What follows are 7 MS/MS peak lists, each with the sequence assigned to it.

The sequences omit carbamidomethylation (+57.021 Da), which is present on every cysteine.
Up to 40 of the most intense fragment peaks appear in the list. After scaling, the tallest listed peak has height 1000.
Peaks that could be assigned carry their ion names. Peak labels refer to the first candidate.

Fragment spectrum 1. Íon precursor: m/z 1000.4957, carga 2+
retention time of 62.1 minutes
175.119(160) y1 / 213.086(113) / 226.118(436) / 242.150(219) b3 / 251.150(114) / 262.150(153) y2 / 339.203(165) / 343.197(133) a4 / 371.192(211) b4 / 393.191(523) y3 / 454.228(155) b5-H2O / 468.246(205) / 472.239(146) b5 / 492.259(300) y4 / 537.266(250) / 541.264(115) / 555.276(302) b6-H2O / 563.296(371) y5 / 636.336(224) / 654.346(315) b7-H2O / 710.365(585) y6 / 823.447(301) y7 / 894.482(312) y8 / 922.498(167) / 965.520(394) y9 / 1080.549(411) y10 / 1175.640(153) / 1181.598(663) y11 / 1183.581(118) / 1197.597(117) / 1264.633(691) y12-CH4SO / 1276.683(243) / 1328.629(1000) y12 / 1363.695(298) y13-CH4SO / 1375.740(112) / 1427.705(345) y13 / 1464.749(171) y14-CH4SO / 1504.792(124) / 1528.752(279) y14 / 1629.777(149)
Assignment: AGIETTVM(ox)TDAAIFAVMSR
How sure: 0.99
Modifications: oxidation on M8
Molecular formula: C85H142N22O29S2
Calculated monoisotopic mass: 1998.9754 Da
Cleavages seen: 16 of 18
Stretches of unproven order: A1-I3

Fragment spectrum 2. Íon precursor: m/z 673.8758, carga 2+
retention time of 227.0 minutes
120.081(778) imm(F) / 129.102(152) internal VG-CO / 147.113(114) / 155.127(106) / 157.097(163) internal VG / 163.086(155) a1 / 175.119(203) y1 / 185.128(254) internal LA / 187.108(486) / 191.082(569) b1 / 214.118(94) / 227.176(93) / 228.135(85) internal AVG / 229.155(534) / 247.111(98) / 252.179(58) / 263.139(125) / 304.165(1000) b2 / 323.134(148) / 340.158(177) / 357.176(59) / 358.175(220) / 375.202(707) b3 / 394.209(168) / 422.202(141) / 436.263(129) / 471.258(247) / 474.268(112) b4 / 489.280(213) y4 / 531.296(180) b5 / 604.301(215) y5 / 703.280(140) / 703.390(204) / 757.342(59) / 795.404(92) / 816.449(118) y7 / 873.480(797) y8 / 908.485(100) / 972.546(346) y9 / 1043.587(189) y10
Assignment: (carb)-FLAVGLVDNTVR
How sure: 0.99
Modifications: carbamylation on the N-terminus
Molecular formula: C60H99N17O18
Calculated monoisotopic mass: 1345.7354 Da
Cleavages seen: 8 of 11
Stretches of unproven order: L6-V7, N9-V11

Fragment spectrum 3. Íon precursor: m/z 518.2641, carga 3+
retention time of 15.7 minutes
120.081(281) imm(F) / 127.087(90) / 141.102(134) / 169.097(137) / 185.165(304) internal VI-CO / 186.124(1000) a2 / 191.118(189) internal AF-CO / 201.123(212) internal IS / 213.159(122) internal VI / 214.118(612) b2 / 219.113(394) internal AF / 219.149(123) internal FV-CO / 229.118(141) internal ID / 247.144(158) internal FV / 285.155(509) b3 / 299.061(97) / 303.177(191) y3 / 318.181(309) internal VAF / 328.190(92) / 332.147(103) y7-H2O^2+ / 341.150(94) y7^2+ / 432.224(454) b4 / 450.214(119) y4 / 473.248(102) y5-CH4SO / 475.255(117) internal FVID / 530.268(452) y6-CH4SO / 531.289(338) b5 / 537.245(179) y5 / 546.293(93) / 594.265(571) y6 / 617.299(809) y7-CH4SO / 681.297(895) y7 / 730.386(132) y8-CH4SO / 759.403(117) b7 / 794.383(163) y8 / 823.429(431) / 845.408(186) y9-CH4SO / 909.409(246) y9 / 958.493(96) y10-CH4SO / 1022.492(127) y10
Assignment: NVAFVIDISGSM(ox)AGR
How sure: 0.99
Modifications: oxidation on M12
Molecular formula: C66H109N19O22S
Calculated monoisotopic mass: 1551.7715 Da
Cleavages seen: 11 of 14
Stretches of unproven order: N1-V2, A13-R15

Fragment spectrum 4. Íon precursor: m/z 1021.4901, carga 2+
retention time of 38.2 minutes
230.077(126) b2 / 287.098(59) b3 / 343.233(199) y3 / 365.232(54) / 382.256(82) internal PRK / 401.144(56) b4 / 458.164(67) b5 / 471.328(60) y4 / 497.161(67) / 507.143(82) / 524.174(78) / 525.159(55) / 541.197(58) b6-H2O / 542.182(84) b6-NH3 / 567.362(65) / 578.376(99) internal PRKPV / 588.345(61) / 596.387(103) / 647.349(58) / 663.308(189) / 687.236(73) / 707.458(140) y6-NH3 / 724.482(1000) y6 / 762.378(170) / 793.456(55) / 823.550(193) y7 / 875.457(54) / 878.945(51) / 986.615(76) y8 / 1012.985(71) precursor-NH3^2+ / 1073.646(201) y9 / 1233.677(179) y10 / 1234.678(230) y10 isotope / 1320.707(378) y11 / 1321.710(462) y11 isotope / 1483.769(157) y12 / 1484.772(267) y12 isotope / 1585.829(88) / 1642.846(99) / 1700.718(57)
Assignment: DNGNGTYSCSYVPRKPVK
How sure: 0.99
Modifications: only the fixed ones
Molecular formula: C87H136N26O29S
Calculated monoisotopic mass: 2040.9687 Da
Cleavages seen: 13 of 17
Stretches of unproven order: D1-N2, P13-R14, P16-K18

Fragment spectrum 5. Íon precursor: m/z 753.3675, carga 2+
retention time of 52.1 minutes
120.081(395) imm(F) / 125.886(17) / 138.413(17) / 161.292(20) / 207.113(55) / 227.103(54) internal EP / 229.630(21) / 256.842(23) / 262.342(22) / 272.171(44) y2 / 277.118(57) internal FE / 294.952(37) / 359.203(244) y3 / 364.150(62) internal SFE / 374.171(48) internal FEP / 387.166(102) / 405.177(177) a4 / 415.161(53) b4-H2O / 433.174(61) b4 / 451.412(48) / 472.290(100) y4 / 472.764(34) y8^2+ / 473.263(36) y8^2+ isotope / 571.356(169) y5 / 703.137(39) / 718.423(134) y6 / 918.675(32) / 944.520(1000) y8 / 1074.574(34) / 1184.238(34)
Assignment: (pyro)-QSSFEPEFVISPR
How sure: 0.99
Modifications: cyclisation to pyroglutamate on the N-terminus
Molecular formula: C69H100N16O22
Calculated monoisotopic mass: 1504.7198 Da
Cleavages seen: 7 of 12
Stretches of unproven order: Q1-F4, P6-E7, P12-R13

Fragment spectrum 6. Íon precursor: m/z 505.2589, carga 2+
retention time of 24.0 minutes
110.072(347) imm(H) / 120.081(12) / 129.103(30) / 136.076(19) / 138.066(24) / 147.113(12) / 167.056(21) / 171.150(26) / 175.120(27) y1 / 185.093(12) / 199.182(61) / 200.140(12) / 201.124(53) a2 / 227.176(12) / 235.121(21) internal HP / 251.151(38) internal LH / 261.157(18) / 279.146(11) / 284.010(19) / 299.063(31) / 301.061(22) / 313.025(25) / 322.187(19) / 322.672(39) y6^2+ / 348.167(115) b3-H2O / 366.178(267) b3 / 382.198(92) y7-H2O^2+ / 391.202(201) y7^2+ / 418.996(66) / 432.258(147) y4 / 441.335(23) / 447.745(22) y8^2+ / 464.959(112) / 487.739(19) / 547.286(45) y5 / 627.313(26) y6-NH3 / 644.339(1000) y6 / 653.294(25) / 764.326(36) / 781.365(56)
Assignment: N(deam)LHPDVTGR
How sure: 0.99
Modifications: deamidation on N1
Molecular formula: C42H68N14O15
Calculated monoisotopic mass: 1008.4989 Da
Cleavages seen: 6 of 8
Stretches of unproven order: V6-G8

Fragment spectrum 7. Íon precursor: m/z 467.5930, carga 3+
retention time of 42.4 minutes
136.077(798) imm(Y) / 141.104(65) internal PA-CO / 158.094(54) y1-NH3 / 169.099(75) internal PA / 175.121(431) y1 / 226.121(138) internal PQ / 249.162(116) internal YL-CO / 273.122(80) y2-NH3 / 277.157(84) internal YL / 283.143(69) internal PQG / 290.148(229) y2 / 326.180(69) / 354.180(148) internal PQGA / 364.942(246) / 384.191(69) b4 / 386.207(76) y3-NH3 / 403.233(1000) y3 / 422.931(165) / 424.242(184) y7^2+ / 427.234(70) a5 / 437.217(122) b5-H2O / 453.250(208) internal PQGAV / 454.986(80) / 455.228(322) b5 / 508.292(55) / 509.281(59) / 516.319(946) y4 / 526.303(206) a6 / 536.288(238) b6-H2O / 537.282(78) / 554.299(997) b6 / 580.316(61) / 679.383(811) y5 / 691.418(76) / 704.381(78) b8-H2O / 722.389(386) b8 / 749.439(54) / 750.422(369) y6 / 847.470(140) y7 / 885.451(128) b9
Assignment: TPQGAVPAYLLDR
How sure: 0.99
Modifications: none
Molecular formula: C63H101N17O19
Calculated monoisotopic mass: 1399.7460 Da
Cleavages seen: 9 of 12
Stretches of unproven order: T1-G4

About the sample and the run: The biological source of the sample is Homo sapiens. Enzyme: trypsin. Which fragmentation method? HCD.